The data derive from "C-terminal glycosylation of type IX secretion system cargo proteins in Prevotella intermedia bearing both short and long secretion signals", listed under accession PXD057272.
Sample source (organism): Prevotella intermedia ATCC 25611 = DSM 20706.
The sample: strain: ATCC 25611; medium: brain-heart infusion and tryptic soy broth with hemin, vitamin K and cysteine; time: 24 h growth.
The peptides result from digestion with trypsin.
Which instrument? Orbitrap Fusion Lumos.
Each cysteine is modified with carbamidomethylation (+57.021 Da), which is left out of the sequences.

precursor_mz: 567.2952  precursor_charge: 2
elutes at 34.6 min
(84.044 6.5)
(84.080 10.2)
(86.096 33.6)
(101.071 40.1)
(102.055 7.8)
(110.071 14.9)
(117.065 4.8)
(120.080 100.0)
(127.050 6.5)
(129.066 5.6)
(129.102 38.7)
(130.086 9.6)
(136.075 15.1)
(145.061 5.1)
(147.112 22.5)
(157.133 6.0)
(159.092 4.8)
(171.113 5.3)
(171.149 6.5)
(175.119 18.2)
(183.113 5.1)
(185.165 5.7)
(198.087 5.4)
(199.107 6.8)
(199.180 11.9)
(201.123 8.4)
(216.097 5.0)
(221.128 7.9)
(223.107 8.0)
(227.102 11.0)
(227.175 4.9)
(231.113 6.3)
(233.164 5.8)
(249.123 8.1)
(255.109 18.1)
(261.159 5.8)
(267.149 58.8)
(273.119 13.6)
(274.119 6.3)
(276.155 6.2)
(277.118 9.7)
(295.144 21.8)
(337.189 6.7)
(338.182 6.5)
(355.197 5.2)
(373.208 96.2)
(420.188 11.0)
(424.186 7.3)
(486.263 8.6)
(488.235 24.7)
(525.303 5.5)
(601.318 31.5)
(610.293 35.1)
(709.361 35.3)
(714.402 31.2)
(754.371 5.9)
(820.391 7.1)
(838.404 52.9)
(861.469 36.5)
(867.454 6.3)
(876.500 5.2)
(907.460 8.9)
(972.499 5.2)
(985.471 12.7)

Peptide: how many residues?
Residue count: 10.

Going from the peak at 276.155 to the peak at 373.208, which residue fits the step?
Peak-to-peak difference 97.053; matches proline (P), residue mass 97.053.

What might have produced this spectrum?
GSQFIIDPEK
Reliability: 0.99

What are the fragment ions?
84.044 [immonium E-H2O], 84.080 [immonium K-NH3], 86.096 [immonium L/I], 101.071 [immonium Q], 102.055 [immonium E], 117.065 [a2], 120.080 [immonium F], 127.050 [b2-H2O], 129.102 [y1-H2O], 130.086 [y1-NH3], 145.061 [b2], 147.112 [y1], 198.087 [internal-SQ-H2O], 199.107 [internal-PE-CO], 199.180 [internal-II-CO], 216.097 [internal-SQ], 227.102 [internal-PE], 227.175 [internal-II], 233.164 [internal-FI-CO], 255.109 [b3-H2O], 261.159 [internal-FI], 273.119 [b3], 276.155 [y2], 355.197 [y3-H2O], 373.208 [y3], 420.188 [b4], 486.263 [y8-H2O^2], 488.235 [y4], 601.318 [y5], 714.402 [y6], 861.469 [y7], 972.499 [y8-NH3]
Probably co-isolated: FFEVGNTYR (2+, m/z 566.77): 175.119 [y1], 295.144 [b2], 338.182 [y2], 424.186 [b3], 610.293 [y5], 709.361 [y6], 838.404 [y7], 985.471 [y8]